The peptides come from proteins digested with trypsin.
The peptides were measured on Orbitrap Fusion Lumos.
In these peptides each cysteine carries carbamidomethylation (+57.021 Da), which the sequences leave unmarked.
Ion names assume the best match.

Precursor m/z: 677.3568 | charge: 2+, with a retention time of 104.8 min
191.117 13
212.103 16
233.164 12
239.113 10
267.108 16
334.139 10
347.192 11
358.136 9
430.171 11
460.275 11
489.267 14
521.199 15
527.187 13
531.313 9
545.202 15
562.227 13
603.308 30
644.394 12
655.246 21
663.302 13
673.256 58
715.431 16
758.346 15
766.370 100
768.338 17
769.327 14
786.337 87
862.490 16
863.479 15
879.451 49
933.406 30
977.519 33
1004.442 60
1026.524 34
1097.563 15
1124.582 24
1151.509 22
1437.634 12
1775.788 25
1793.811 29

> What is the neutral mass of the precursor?
1352.699 Da, from (m/z − 1.00728) × 2.

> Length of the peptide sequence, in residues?
The peptide has 13 residues.

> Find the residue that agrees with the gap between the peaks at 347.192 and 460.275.
gap=113.083; residue=leucine or isoleucine (L/I); residue mass=113.084

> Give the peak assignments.
* 347.192 = y3+
* 460.275 = y4+
* 531.313 = y5+
* 644.394 = y6+
* 715.431 = y7+
* 862.490 = y8+
* 977.519 = y9+
* 489.267 = y9++
* 1124.582 = y10+
* 212.103 = b3-H2O+

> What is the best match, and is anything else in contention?
GTAFDFALALAEK (99%)

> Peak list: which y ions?
y3, y4, y5, y6, y7, y8, y9 and y10.